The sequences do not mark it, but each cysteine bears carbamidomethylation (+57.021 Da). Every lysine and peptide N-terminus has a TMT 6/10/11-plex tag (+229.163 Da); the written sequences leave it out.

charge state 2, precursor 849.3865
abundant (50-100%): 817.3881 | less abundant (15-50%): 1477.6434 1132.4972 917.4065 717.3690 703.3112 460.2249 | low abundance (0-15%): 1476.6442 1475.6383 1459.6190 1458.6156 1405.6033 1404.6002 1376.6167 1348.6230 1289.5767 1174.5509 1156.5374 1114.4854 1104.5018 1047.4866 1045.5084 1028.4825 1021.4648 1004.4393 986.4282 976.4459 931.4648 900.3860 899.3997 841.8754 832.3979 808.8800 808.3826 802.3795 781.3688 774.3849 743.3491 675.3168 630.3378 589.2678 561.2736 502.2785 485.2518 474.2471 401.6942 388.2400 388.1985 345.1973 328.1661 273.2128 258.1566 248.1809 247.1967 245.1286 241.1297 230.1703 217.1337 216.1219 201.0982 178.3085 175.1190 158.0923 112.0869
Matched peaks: immonium R-NH3 112.0869, y1-NH3 158.0923, y1 175.1190, tag ion 230.1703, y2-CH4SO 258.1566, b1 345.1973, b2 460.2249, y4-CH4SO 502.2785, a3 561.2736, b3 589.2678, y5-CH4SO 630.3378, a4 675.3168, b4 703.3112, y6-CH4SO 717.3690, a5 774.3849, y6 781.3688, b5 802.3795, p-CH4SO^2 817.3881, y7-CH4SO 832.3979, b6-H2O 899.3997, b6-NH3 900.3860, b6 917.4065, y8-CH4SO 931.4648, a7 976.4459, b7-H2O 986.4282, b7 1004.4393, y9-CH4SO 1045.5084, a8 1104.5018, b8-H2O 1114.4854, b8 1132.4972, y10-CH4SO 1174.5509, y11-CH4SO 1289.5767, a10 1348.6230, b10 1376.6167
Possible peptides: {"DDENVN[Deamidated]SQPFM[Oxidation]R": "98%"}
Mods: deamidation on N6 and oxidation on M11
Calculated monoisotopic mass: 1696.7566 Da
Precursor error: +1.1 ppm
Share of listed intensity explained: 76%

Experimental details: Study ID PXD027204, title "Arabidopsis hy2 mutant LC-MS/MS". Sample organism: Arabidopsis thaliana. Sample details: strain: Col-4; material: seedlings; genotype: wild type; medium: half-strength Murashige and Skoog, 1% sucrose, agar; fraction: 5. The protease here was trypsin. Instrument: Orbitrap Fusion Lumos; fragmentation: HCD.